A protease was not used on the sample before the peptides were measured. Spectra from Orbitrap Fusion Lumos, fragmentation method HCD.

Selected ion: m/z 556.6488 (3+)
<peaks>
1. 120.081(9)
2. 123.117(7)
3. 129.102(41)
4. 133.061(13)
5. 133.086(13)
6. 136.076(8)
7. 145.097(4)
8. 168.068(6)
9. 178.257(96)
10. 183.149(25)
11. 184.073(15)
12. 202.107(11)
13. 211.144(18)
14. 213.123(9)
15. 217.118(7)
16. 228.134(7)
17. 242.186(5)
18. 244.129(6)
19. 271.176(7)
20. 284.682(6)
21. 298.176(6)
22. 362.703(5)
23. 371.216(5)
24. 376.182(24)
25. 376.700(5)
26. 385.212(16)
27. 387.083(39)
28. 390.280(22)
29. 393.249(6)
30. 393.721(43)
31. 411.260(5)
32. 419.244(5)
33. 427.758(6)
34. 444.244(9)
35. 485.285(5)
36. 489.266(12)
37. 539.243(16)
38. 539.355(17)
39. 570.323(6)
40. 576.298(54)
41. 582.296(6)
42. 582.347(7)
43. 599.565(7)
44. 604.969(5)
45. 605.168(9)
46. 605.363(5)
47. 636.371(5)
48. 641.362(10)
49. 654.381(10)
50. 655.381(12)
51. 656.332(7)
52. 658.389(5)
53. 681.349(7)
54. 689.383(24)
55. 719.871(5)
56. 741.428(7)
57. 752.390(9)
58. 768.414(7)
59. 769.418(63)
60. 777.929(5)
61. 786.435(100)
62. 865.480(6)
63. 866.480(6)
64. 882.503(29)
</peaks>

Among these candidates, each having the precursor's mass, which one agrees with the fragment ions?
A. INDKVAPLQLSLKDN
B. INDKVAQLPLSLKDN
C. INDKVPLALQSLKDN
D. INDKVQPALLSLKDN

Answer: B

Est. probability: 99%
Fragment ions: 133.061 (y(1)); 183.149 (internal LP-28); 211.144 (internal LP); 228.134 (b(2)); 242.186 (internal LK); 244.129 (internal DK); 298.176 (internal PLS); 376.182 (y(3)); 376.700 (b(7)-17(2+)); 385.212 (b(7)(2+)); 393.721 (y(7)(2+)); 411.260 (internal LPLS); 444.244 (internal SLKD); 489.266 (y(4)); 539.355 (internal PLSLK); 570.323 (b(5)); 576.298 (y(5)); 641.362 (b(6)); 654.381 (y(12)-18(2+)); 689.383 (y(6)); 741.428 (a(7)); 752.390 (b(7)-17); 769.418 (b(7)); 777.929 (y(14)(2+)); 786.435 (y(7)); 865.480 (b(8)-17); 866.480 (b(8)-17+i); 882.503 (b(8))